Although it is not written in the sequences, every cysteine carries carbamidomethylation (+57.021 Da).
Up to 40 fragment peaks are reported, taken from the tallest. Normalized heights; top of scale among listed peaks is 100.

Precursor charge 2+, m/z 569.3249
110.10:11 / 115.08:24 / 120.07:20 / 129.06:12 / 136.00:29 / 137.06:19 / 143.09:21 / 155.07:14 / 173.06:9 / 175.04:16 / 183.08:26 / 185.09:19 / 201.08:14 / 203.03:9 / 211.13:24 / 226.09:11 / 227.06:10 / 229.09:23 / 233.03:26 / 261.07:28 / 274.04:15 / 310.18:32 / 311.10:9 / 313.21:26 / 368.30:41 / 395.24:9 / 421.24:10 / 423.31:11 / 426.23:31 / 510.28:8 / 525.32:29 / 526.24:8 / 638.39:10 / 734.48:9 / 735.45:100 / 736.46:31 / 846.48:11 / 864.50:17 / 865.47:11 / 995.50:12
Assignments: 155.07 y1 +K(+8); 226.09 y2 +A; 313.21 y3 +S; 426.23 y4 +I; 525.32 y5 +V; 638.39 y6 +I; 735.45 y7 +P; 368.30 y7++; 864.50 y8 +E; 995.50 y9 +M; 143.09 b2 +AA; 274.04 b3 +M; 846.48 y8-H2O; 115.08 a2; 526.24 y5 M+1; 736.46 y7 M+1; 865.47 y8 M+1
Peptide: AAMEPIVISAK(+8)
Match confidence: near certain
Elemental formula: C44[13C]6H88N10[15N]2O15S | Calculated mass: 1136.6355 Da | Error: -0.2 ppm | Matched intensity: 52% | Backbone bonds with an ion: 9 of 10 | Source protein: Talin-1 (TLN1, Q9Y490) | Residues: 1594-1604 | Taxon: Homo sapiens | Precursor neutral mass: 1136.635 Da | Order not shown by the fragments: none

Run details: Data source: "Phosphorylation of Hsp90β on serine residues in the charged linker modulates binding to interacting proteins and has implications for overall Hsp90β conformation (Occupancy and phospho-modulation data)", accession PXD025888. The analysed material came from Homo sapiens. Note that the instrument was Orbitrap Fusion. The fragment scans are low resolution (about ±0.5 m/z).